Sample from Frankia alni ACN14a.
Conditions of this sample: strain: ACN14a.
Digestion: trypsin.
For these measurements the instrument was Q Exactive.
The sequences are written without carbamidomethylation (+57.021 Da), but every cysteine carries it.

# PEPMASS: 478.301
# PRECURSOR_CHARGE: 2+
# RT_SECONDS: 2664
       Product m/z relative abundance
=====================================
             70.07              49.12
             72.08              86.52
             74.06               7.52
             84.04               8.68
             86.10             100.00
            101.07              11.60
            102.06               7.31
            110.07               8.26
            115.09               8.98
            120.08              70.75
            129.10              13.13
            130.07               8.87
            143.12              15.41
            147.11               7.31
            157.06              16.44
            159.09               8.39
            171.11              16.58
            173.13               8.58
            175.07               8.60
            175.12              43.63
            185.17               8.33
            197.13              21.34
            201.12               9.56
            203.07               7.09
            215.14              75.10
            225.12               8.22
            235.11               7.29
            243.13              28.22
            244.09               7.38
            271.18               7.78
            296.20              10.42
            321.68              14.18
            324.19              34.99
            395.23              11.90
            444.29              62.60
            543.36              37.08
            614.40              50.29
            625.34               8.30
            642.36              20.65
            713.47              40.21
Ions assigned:
175.12,y1
444.29,y4
543.36,y5
614.40,y6
713.47,y7
243.13,b2
271.18,y2-NH3
225.12,b2-H2O
324.19,b3-H2O
395.23,b4-H2O
102.06,a1
215.14,a2
143.12,internal VA-CO
171.11,internal VA
72.08,immonium V
84.04,immonium E-H2O
86.10,immonium L/I
Ranked matches: {"EIVAVGVLR": 0.99}
Formula: C43H78N12O12; Intensity explained: 65%